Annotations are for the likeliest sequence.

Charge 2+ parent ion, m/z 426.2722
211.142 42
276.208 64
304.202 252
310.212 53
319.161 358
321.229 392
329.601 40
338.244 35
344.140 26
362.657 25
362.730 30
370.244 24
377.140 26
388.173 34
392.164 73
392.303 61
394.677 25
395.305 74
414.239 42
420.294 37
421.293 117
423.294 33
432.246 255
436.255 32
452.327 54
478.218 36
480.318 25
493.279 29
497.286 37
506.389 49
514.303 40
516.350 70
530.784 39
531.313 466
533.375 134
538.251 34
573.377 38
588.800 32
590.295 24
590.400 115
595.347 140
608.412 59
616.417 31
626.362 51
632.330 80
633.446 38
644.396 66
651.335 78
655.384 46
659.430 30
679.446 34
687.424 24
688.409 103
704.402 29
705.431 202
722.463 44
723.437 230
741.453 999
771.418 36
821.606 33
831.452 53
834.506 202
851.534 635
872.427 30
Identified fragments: nothing assigned
Leading candidate: unassigned

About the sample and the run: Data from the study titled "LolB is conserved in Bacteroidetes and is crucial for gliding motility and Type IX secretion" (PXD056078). The sample was prepared from Flavobacterium johnsoniae. Proteolysis was carried out with trypsin. The mass spectrometer was timsTOF Pro.